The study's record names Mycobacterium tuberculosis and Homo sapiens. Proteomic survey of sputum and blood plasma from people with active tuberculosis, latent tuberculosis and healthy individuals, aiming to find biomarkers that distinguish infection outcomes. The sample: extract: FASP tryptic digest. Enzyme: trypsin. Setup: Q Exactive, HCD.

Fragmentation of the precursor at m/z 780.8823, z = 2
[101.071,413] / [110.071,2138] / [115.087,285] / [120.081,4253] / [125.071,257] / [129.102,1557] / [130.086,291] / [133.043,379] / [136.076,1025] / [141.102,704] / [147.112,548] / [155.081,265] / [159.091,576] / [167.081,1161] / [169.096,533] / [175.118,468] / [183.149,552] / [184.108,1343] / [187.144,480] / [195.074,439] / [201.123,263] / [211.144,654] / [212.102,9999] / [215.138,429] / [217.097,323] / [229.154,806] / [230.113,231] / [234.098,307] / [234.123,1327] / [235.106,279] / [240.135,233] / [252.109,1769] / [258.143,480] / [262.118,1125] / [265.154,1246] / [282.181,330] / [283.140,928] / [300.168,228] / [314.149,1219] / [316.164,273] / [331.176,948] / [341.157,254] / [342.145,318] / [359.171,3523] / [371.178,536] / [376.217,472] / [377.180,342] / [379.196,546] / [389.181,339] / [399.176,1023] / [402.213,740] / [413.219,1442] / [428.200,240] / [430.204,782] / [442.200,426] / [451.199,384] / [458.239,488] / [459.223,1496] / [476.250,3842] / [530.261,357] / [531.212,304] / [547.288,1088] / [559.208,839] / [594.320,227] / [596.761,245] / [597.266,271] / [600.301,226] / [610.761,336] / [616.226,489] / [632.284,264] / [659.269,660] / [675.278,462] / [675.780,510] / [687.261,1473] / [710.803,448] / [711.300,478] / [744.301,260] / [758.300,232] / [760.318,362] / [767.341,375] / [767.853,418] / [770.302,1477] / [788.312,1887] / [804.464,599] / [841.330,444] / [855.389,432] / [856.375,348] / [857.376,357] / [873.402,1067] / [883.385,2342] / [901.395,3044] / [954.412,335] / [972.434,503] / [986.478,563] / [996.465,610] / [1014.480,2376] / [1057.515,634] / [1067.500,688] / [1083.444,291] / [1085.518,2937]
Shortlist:
1. GGHFC(cam)GATLIAPNFV	confident, 99%
PTMs: carbamidomethylation on C5
Molecular formula: C71H105N19O19S
Intensity explained: 70%
Source protein: Neutrophil elastase (ELANE, P08246)
Observed mass: 1559.750 Da
Termini: one end was not made by the enzyme
Order taken from the database: G1-H3, F14-V15
Peak identities:
ion	m/z
imm(H)	110.071
imm(F)	120.081
imm(C(cam))	133.043
internal-AP-CO	141.102
internal-AP	169.096
internal-PN-CO	184.108
internal-TL-CO	187.144
internal-PN	212.102
internal-TL	215.138
internal-GAT	230.113
b3-H2O	234.098
internal-NF-CO	234.123
b3	252.109
internal-NF	262.118
y2	265.154
internal-IAP	282.181
internal-APN	283.140
internal-PNF	359.171
y3	379.196
b4	399.176
internal-APNF	430.204
b9-H2O^2	442.200
b9^2	451.199
y4-H2O	458.239
y4-NH3	459.223
y4	476.250
y5-NH3	530.261
a5	531.212
y5	547.288
b5	559.208
b6	616.226
a7	659.269
b7	687.261
a8	760.318
b8-H2O	770.302
b8	788.312
a9	873.402
b9-H2O	883.385
b9	901.395
b10-H2O	996.465
b10	1014.480
a11	1057.515
b11-H2O	1067.500
b11	1085.518